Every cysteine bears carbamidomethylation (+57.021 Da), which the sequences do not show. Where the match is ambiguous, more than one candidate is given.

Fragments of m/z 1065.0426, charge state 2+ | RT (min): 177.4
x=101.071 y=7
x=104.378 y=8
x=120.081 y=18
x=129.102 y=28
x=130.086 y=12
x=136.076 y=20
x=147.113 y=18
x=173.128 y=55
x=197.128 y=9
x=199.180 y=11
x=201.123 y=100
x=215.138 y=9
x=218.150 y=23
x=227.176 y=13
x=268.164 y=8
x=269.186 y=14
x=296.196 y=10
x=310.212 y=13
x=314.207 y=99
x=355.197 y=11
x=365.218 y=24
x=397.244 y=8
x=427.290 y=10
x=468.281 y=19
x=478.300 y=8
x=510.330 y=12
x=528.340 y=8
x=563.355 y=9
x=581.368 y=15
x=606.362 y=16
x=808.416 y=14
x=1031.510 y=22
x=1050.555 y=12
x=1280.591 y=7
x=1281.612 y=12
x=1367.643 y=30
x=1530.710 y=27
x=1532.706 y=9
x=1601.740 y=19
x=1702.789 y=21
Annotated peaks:
147.113 y1
218.150 y2
365.218 y3
478.300 y4
606.362 y5
808.416 y7
1050.555 y9
1367.643 y12
1530.710 y13
1601.740 y14
1702.789 y15
201.123 b2
314.207 b3
427.290 b4
528.340 b5
129.102 y1-H2O
130.086 y1-NH3
296.196 b3-H2O
510.330 b5-H2O
581.368 b6-H2O
173.128 a2
197.128 LT-H2O internal
199.180 LL-CO internal
215.138 LT internal
227.176 LL internal
101.071 Q immonium
120.081 F immonium
136.076 Y immonium
Possible sequences:
* SLLLTAYSDDNKSDQLFAK 99%
Modifications: none
Calculated mass: 2128.0688 Da
Error: +0.9 ppm
Matched intensity: 82%
Backbone bonds with an ion: 13 of 18
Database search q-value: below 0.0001
Species: Bordetella bronchiseptica

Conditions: This sample is of Bordetella bronchiseptica origin. Sample details: material: cells; medium: Stainer-Scholte medium. Enzymatic digestion was performed using trypsin. Acquisition instrument: Q Exactive.